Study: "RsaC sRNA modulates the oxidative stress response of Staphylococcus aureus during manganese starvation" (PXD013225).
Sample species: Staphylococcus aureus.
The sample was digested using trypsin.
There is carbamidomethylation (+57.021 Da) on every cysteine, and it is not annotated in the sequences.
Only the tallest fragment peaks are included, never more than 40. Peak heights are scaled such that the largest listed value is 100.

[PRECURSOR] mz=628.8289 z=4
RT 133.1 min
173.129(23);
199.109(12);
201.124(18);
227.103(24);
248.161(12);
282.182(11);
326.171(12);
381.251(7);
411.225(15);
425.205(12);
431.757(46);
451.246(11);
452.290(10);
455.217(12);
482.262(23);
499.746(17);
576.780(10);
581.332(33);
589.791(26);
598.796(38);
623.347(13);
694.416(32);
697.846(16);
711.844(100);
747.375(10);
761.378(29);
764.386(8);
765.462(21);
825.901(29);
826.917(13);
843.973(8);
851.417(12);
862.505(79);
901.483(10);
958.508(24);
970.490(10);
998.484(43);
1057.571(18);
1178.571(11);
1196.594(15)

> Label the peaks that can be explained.
- 248.16: y2 +TK
- 411.23: y3 +Y
- 482.26: y4 +A
- 581.33: y5 +V
- 694.42: y6 +I
- 862.51: y8 +PA
- 431.76: y8 2+
- 764.39: b7
- 851.42: b8 +S
- 998.48: b9 +F
- 499.75: b9 2+
- 1196.59: b11 +PT
- 598.80: b11 2+
- 711.84: b13 2+ +PE
- 761.38: b14 2+ +V
- 825.90: b15 2+ +E
- 1178.57: b11-H2O
- 589.79: b11-H2O 2+
- 970.49: a9
- 199.11: internal-PT
- 227.10: internal-PE
- 282.18: internal-PAI
- 326.17: internal-PEV
- 381.25: internal-PAIV
- 425.21: internal-PTPE
- 452.29: internal-PAIVA
- 455.22: internal-PEVE

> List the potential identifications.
{"GVAERNHSFPTPEVEPAIVAYTK": "99%"}

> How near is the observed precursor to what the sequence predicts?
m/z (calc) = 628.8262; error = +4.3 ppm.

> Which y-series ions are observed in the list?
y2, y3, y4, y5, y6 and y8.

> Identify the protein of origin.
D-alanine aminotransferase (dat, P63511), residues 95 to 117.

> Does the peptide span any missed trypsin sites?
Missed cleavage count: 1; located after R5.